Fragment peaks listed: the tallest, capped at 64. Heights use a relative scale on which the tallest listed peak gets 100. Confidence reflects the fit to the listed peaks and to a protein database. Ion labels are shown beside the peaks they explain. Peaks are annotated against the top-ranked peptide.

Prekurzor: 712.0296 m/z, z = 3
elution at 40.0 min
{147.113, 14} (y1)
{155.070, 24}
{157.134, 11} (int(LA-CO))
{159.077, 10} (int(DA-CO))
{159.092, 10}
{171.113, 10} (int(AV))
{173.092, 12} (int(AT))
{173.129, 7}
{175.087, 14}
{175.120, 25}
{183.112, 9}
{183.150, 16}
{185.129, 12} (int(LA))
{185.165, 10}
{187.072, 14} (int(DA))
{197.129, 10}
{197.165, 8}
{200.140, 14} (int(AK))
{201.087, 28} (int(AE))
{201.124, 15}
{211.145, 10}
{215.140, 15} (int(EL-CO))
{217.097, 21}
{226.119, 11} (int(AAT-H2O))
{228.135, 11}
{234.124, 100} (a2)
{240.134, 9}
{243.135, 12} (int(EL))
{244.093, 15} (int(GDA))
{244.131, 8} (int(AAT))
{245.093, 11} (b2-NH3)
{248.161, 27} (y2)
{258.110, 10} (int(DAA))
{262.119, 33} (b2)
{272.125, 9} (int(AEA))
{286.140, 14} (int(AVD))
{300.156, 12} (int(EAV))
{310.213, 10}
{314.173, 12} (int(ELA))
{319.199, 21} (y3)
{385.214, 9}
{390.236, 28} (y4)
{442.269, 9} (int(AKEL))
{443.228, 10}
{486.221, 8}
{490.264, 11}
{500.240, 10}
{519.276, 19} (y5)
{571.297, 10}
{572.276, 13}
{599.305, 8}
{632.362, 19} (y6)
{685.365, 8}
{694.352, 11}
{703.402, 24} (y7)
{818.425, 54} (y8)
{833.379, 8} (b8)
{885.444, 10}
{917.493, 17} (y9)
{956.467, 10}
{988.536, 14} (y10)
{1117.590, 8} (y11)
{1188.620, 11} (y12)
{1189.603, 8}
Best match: NFGDAAKELAEAVDALEAATK [99%]
PTMs: none; Monoisotopic mass: 2133.0590 Da; Protein's organism: Nitrospira moscoviensis; Neutral mass: 2133.067 Da; Order not shown by the fragments: N1-F2, G3-E8

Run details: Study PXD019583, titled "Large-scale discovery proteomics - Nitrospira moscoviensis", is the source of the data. Sample from Nitrospira moscoviensis. Conditions of this sample: strain: M-1; genome: NZ_CP011801.1; material: cells; medium: NOB mineral salts medium with nitrite; setting: membrane bioreactor, steady state; extract: membrane protein fraction (DDM solubilised). Proteins were proteolysed with trypsin. These spectra were measured on Q Exactive.